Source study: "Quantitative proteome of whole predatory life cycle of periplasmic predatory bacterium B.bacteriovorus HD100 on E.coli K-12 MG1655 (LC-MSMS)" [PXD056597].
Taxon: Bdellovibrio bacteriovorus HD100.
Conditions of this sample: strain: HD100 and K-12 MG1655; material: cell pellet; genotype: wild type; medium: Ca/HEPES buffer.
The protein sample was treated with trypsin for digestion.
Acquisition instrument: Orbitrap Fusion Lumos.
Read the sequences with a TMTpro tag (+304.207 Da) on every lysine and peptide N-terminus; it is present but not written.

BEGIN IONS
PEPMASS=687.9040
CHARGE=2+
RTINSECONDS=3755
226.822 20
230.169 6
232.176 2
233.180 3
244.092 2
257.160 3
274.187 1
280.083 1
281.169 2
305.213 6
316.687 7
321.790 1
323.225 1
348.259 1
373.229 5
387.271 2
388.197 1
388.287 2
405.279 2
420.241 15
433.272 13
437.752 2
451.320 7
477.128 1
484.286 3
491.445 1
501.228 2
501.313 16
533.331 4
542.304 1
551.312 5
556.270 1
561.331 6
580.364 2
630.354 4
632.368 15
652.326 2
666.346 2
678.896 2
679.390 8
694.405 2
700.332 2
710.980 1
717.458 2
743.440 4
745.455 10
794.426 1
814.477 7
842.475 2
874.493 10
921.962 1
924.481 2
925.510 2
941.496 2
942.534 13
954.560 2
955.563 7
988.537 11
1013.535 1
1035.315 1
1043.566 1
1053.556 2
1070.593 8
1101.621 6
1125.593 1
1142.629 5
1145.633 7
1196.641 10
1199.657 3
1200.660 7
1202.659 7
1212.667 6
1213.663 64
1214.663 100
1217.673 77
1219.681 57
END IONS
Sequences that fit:
  QQALENLVR	99%
Mods: only the fixed ones
Molecular formula: C53[13C]7H104N16[15N]2O18
Calculated monoisotopic mass: 1373.7952 Da
Error: -1.2 ppm
Taxon: Bdellovibrio bacteriovorus
Observed mass: 1373.793 Da
Residues whose order the peaks leave open: V8-R9
Peak identities: y4 = 501.313, b3 = 632.368, b1 = 433.272, y8 = 942.534, b6 = 988.537, b5 = 874.493, b4 = 745.455, precursor-NH3^2+ = 679.390, y7 = 814.477, b2 = 561.331, tag ion = 305.213, b7 = 1101.621, y6 = 743.440, y5 = 630.354, a2 = 533.331, y4-NH3 = 484.286, y2-NH3 = 257.160, precursor-H2O^2+ = 678.896, a1 = 405.279, a4 = 717.458, y3 = 387.271, y8-NH3 = 925.510, y2 = 274.187